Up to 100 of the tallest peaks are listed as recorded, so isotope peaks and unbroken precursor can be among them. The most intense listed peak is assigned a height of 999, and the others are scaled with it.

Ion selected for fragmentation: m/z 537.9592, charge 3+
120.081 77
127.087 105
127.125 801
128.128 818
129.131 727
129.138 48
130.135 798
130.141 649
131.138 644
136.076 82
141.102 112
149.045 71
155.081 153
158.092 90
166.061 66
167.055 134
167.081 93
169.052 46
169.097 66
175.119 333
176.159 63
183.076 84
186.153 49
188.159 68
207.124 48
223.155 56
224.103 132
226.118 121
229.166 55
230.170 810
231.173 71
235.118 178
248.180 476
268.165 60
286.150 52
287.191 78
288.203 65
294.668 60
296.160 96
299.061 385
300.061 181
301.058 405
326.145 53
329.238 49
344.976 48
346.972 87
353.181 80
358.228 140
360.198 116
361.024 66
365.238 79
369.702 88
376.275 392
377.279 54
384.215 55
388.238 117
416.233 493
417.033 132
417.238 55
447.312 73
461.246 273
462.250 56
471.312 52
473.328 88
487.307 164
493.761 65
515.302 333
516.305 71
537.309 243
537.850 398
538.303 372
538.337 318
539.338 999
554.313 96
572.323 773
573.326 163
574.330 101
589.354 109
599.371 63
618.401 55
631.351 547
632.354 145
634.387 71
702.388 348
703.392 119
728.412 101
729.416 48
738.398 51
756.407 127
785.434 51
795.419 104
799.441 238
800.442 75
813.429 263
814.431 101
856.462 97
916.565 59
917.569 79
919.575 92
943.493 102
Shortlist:
1) [+229.1629]-GEVGPSGPAGLTGQR (confidence 0.99)
Modified residues: a TMT 6/10/11-plex tag on the N-terminus
Mass error: -1.3 ppm
Intensity explained: 61%
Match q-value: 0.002
From protein: Type I collagen (A0A3G1ZIU1)
Precursor neutral mass: 1610.856 Da
Residues whose order the peaks leave open: G10-L11, G13-Q14
Peak assignments:
- GP-CO internal, 127.087
- reporter, 127.125
- reporter, 128.128
- reporter, 129.131
- reporter, 129.138
- reporter, 130.135
- reporter, 130.141
- reporter, 131.138
- PA-CO internal, 141.102
- GP internal, 155.081
- y1-NH3, 158.092
- PA internal, 169.097
- y1, 175.119
- GPA internal, 226.118
- intact tag, 230.170
- intact tag iso1, 231.173
- y2-NH3, 286.150
- b1, 287.191
- y3, 360.198
- a2, 388.238
- b2, 416.233
- b2 iso1, 417.238
- y4, 461.246
- y4 iso1, 462.250
- a3, 487.307
- b3, 515.302
- b3 iso1, 516.305
- b4-H2O, 554.313
- b4, 572.323
- b4 iso1, 573.326
- b4 iso2, 574.330
- y6, 631.351
- y6 iso1, 632.354
- y7, 702.388
- y7 iso1, 703.392
- a6, 728.412
- a6 iso1, 729.416
- b6-H2O, 738.398
- b6, 756.407
- a7, 785.434
- b7-H2O, 795.419
- y8, 799.441
- y8 iso1, 800.442
- b7, 813.429
- b7 iso1, 814.431
- y9, 856.462
- y10, 943.493

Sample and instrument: The material is from Haliotis discus hannai. Conditions of this sample: run type: fraction series; material: cerebral ganglion; time of day: 00:00 (group D) and 12:00 (group L) mixed in TMT set. Peptides were generated by digestion with trypsin. Precursors were fragmented using HCD; instrument: LTQ FT.